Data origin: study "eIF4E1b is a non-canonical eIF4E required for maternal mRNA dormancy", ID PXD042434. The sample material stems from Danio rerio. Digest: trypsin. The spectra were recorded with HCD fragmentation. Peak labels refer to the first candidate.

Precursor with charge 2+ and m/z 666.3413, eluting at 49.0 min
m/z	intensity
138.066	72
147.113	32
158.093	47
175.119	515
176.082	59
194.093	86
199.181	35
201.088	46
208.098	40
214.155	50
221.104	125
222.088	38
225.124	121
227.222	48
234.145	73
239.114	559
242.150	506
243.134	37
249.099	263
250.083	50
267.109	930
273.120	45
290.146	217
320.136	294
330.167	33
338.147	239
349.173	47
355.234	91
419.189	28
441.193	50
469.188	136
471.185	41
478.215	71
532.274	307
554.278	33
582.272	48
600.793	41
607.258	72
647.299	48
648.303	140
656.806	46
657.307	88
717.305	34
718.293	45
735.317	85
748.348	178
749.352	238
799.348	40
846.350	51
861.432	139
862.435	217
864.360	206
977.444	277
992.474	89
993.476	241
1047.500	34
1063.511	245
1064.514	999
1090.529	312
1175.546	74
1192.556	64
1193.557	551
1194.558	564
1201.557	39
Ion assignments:
147.113  y1
214.155  a2
225.124  b2-NH3
234.145  y2
242.150  b2
349.173  y3
355.234  b3
478.215  y4
600.793  y10-H2O²⁺
607.258  y5
717.305  y6-H2O
718.293  y6-NH3
735.317  y6
846.350  y7-H2O
864.360  y7
977.444  y8
1090.529  y9
1201.557  y10-NH3
Call: LQIIEQEEDSK
Certainty: 99%
Other possibilities: none found
Modifications: none
Calculated mass: 1330.6616 Da
Precursor mass error: +4.8 ppm
Share of listed intensity explained: 20%
Cleavages seen: 9 of 10
Protein's organism: Danio rerio
Termini: one end was not made by the enzyme